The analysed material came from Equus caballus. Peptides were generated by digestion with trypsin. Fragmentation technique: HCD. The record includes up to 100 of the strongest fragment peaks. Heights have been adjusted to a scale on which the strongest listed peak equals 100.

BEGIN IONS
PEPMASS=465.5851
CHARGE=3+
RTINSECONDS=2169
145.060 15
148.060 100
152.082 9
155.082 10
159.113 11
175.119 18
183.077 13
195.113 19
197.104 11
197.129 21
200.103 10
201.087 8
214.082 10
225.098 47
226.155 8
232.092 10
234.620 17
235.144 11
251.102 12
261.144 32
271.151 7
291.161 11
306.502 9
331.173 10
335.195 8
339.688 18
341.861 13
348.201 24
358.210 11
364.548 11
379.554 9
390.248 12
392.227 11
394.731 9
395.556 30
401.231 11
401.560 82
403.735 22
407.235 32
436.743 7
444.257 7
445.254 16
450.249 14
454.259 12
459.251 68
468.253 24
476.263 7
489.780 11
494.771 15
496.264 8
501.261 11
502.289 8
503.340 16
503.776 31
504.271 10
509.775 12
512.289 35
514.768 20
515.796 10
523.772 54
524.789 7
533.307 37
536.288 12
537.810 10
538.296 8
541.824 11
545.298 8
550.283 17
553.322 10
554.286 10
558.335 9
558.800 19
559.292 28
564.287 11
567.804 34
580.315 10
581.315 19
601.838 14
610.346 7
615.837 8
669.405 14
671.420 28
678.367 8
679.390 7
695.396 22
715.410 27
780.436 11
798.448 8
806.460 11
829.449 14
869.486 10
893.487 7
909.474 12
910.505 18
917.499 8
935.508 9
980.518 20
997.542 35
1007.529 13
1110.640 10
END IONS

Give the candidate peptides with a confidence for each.
HSSRLPKEAQLE (prob. 0.99)

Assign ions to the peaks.
148.060 (y1), 197.104 (a2), 225.098 (b2), 234.620 (b4++), 261.144 (y2), 291.161 (b5++), 331.173 (b6-NH3++), 339.688 (b6++), 394.731 (b7-H2O++), 403.735 (b7++), 444.257 (int SSRL), 459.251 (b8-H2O++), 468.253 (b8++), 494.771 (b9-H2O++), 503.776 (b9++), 533.307 (y9-H2O++), 553.322 (a5), 558.800 (b10-H2O++), 559.292 (b10-NH3++), 564.287 (b5-NH3), 567.804 (b10++), 581.315 (b5), 615.837 (b11-NH3++), 678.367 (b6), 806.460 (b7), 917.499 (b8-H2O), 935.508 (b8)

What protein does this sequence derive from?
Latexin (LXN, F7CCF5), residues 349 to 360 (shared; other genes: 1).